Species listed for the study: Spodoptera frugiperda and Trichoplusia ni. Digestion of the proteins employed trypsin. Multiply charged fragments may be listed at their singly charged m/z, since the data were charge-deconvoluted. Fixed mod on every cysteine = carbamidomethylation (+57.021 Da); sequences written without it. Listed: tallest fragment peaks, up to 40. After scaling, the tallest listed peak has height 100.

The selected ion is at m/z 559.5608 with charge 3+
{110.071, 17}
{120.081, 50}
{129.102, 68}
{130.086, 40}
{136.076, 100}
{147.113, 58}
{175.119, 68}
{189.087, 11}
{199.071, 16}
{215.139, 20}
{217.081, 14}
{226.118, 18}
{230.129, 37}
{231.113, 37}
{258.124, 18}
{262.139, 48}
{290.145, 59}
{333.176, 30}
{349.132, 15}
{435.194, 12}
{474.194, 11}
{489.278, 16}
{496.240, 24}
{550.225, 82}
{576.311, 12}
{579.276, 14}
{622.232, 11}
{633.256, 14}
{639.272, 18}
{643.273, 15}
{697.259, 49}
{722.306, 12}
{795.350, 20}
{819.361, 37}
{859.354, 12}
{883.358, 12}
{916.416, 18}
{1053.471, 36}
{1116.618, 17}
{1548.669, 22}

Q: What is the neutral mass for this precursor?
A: A neutral mass of 1675.661 Da follows from (m/z − 1.00728) × 3.

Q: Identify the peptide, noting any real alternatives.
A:
1. RYDDM[Oxidation]PPM[Oxidation]YADDR (very strong, 99%)

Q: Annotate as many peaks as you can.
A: 136.076 Y immonium, 175.119 y1, 290.145 y2, 349.132 b5++, 435.194 b3, 550.225 b4, 633.256 b5-CH4SO, 639.272 y5, 697.259 b5, 722.306 y6-CH4SO, 819.361 y7-CH4SO, 883.358 y7, 916.416 y8-CH4SO

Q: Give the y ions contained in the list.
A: y1, y2, y5 and y7.

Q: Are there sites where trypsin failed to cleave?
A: Number missed: 1, directly after R1.